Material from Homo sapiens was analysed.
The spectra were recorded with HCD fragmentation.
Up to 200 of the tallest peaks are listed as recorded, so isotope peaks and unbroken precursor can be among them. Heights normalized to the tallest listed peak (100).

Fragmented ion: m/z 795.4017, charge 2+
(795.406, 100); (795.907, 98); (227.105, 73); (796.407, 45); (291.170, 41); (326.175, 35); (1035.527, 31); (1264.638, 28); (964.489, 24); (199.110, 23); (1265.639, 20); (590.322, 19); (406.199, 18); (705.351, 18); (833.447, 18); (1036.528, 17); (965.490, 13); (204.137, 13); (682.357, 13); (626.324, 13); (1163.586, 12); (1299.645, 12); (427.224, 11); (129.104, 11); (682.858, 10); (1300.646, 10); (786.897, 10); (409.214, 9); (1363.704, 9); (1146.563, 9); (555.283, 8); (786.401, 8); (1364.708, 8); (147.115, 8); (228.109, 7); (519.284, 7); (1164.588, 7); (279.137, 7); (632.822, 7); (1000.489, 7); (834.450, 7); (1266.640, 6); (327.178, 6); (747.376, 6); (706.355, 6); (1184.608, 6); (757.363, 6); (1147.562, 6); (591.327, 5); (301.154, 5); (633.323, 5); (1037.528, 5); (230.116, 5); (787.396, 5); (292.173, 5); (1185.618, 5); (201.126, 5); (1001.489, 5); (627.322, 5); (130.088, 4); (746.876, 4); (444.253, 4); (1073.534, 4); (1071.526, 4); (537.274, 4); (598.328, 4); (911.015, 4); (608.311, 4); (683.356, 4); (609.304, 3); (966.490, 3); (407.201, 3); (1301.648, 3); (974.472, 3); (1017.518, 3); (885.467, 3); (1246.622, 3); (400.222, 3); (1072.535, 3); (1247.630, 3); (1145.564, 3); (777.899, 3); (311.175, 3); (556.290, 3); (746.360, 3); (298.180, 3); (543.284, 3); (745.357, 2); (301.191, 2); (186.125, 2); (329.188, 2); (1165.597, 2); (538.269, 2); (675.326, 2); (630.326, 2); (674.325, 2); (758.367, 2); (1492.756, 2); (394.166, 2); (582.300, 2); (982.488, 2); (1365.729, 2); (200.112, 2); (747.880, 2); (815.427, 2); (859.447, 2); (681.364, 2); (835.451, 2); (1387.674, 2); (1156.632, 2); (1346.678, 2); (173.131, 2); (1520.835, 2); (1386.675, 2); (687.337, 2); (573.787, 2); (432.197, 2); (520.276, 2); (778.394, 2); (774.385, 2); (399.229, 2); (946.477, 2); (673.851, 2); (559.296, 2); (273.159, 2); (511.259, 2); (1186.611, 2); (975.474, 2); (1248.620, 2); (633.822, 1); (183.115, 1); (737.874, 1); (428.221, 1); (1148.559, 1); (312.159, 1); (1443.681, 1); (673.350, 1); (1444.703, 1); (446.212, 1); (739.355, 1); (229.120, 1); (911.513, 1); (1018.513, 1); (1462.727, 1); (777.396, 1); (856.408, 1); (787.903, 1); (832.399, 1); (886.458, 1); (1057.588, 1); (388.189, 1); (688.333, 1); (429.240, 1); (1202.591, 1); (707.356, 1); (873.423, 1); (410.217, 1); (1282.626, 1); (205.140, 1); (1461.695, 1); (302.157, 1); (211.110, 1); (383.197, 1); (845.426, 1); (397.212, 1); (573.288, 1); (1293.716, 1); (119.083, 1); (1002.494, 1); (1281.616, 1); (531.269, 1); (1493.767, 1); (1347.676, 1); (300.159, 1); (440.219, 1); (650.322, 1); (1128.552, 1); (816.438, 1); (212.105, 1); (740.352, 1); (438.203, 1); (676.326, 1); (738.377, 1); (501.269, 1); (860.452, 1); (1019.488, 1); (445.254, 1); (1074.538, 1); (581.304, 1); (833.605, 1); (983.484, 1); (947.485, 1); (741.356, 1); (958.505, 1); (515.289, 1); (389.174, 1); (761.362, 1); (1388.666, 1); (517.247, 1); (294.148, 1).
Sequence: PEVTQAMKDALDSGK 99%
Modifications: none; Chemical formula: C66H112N18O25S; Theoretical neutral mass: 1588.7767 Da; Intensity explained: 90%; Backbone bonds with an ion: 14 of 14; Protein: Tyrosine aminotransferase (TAT, P17735); Protein positions: 91-105; Species: Homo sapiens; Precursor neutral mass: 1588.789 Da; Order not fixed by the main ion series: none
Annotation: {"129.104": "y1-18", "130.088": "y1-17", "147.115": "y1", "173.131": "VT-28 internal", "183.115": "VT-18 internal", "186.125": "y2-18", "199.110": "a2", "200.112": "a2 M+1", "201.126": "VT internal", "204.137": "y2", "205.140": "y2 M+1", "211.110": "EV-18 internal", "212.105": "TQ-18 internal", "227.105": "b2", "228.109": "b2 M+1", "229.120": "EV internal", "230.116": "TQ internal", "273.159": "y3-18", "291.170": "y3", "292.173": "y3 M+1", "298.180": "a3", "300.159": "DAL internal", "301.154": "TQA internal", "302.157": "TQA internal M+1", "311.175": "VTQ-18 internal", "326.175": "b3", "327.178": "b3 M+1", "329.188": "VTQ internal", "388.189": "y4-18", "389.174": "y4-17", "399.229": "a4", "400.222": "VTQA internal", "406.199": "y4", "407.201": "y4 M+1", "409.214": "b4-18", "410.217": "b4-18 M+1", "427.224": "b4", "432.197": "TQAM internal", "446.212": "AMKD internal", "501.269": "y5-18", "519.284": "y5", "537.274": "b5-18", "555.283": "b5", "556.290": "b5 M+1", "573.787": "y11-17^2", "582.300": "y11^2", "590.322": "y6", "591.327": "y6 M+1", "598.328": "a6", "608.311": "b6-18", "626.324": "b6", "627.322": "b6 M+1", "632.822": "y12^2", "633.323": "y12^2 M+1", "633.822": "y12^2 M+2", "650.322": "b12^2", "673.350": "y13-18^2", "673.851": "y13-18^2 M+1", "682.357": "y13^2", "682.858": "y13^2 M+1", "683.356": "y13^2 M+2", "687.337": "y7-18", "705.351": "y7", "706.355": "y7 M+1", "707.356": "y7 M+2", "737.874": "y14-18^2", "738.377": "y14-18^2 M+1", "739.355": "b7-18", "740.352": "b7-18 M+1", "741.356": "b7-18 M+2", "746.876": "y14^2", "747.376": "y14^2 M+1", "747.880": "y14^2 M+2", "757.363": "b7", "758.367": "b7 M+1", "786.401": "precursor-18^2", "786.897": "precursor-17^2", "787.396": "precursor-17^2 M+1", "787.903": "precursor-17^2 M+2", "795.406": "precursor^2", "795.907": "precursor^2 M+1", "796.407": "precursor^2 M+2", "833.447": "y8", "834.450": "y8 M+1", "835.451": "y8 M+2", "885.467": "b8", "946.477": "y9-18", "947.485": "y9-18 M+1", "964.489": "y9", "965.490": "y9 M+1", "966.490": "y9 M+2", "1000.489": "b9", "1001.489": "b9 M+1", "1002.494": "b9 M+2", "1017.518": "y10-18", "1018.513": "y10-18 M+1", "1035.527": "y10", "1036.528": "y10 M+1", "1037.528": "y10 M+2", "1071.526": "b10", "1072.535": "b10 M+1", "1146.563": "y11-17", "1147.562": "y11-17 M+1", "1148.559": "y11-17 M+2", "1163.586": "y11", "1164.588": "y11 M+1", "1165.597": "y11 M+2", "1184.608": "b11", "1185.618": "b11 M+1", "1186.611": "b11 M+2", "1246.622": "y12-18", "1247.630": "y12-18 M+1", "1264.638": "y12", "1265.639": "y12 M+1", "1266.640": "y12 M+2", "1282.626": "b12-17", "1299.645": "b12", "1300.646": "b12 M+1", "1301.648": "b12 M+2", "1346.678": "y13-17", "1347.676": "y13-17 M+1", "1363.704": "y13", "1364.708": "y13 M+1", "1386.675": "b13", "1387.674": "b13 M+1", "1388.666": "b13 M+2", "1492.756": "y14", "1493.767": "y14 M+1"}